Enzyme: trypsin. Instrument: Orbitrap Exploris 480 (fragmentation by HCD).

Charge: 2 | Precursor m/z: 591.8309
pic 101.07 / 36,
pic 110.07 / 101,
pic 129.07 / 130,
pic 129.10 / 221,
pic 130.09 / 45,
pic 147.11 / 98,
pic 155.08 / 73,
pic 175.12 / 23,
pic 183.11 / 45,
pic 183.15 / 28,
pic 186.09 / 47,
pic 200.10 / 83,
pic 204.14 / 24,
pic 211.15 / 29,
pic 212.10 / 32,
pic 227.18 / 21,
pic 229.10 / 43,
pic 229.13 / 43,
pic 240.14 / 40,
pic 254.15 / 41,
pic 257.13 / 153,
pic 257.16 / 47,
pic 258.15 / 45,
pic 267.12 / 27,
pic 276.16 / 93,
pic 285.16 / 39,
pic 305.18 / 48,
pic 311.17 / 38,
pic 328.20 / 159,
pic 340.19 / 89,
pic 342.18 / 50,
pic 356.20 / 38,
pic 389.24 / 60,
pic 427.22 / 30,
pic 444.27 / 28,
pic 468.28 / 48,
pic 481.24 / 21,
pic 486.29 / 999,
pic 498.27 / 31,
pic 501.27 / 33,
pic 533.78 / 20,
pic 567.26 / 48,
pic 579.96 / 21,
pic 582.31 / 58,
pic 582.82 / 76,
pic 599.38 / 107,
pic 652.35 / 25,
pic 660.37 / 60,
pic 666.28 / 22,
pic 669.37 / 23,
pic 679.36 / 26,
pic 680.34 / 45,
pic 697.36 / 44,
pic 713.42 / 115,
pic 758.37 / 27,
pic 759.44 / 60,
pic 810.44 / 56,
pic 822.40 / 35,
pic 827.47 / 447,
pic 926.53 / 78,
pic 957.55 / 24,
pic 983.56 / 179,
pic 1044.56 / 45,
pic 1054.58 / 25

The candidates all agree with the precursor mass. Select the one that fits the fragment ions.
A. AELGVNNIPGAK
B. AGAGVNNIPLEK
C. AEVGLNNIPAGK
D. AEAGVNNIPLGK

Candidate B, AGAGVNNIPLEK. A count of matched b and y ions gives 1 for A, 14 for B, 2 for C and 2 for D.

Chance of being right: 0.99
Ion assignments:
ion	m/z
a2	101.07
b2	129.07
y1-H2O	129.10
y1-NH3	130.09
y1	147.11
int(IP-CO)	183.15
int(GAG)	186.09
b3	200.10
int(IP)	211.15
int(NN)	229.10
a4	229.13
b4	257.13
y2-H2O	258.15
y2	276.16
int(GAGV)	285.16
a5	328.20
int(PLE)	340.19
int(NNI)	342.18
b5	356.20
y3	389.24
y4-H2O	468.28
y4	486.29
b7-NH3	567.26
y5	599.38
b8-NH3	680.34
b8	697.36
y6	713.42
y7-NH3	810.44
y7	827.47
y8	926.53
y9	983.56